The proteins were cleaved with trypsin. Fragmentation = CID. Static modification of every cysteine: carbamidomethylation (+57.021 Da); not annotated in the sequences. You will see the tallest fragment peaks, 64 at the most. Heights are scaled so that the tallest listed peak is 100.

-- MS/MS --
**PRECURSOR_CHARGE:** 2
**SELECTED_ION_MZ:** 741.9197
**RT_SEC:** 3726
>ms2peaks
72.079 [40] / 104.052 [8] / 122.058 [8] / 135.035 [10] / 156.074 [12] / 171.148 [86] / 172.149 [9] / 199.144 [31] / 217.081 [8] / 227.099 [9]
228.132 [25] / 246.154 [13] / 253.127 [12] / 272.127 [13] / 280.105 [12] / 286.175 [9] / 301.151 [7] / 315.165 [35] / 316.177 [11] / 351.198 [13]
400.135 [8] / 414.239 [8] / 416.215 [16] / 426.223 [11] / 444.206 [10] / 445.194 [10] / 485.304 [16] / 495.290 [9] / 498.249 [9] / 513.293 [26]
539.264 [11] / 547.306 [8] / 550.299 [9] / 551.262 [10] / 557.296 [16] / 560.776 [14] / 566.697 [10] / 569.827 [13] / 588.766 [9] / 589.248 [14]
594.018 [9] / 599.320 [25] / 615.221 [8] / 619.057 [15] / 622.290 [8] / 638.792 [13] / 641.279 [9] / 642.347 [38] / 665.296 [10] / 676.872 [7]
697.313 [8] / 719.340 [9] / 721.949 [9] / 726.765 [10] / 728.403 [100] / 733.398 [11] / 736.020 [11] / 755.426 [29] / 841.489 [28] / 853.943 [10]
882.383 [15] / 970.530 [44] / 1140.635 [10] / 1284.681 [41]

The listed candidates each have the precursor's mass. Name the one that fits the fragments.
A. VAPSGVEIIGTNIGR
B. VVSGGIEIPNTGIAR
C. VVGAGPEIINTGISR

It is B, VVSGGIEIPNTGIAR.

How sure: confident, 99%
Matched peaks: 72.08: immonium V | 171.15: a2 | 172.15: a2 13C | 199.14: b2 | 228.13: internal GGI | 246.15: y2 | 286.18: b3 | 301.15: internal VSGG | 315.17: internal SGGI | 495.29: b6-18 | 642.35: b7 | 728.40: y7 | 733.40: parent-17^2+ | 755.43: b8 | 841.49: y8 | 970.53: y9 | 1140.64: y11 | 1284.68: y13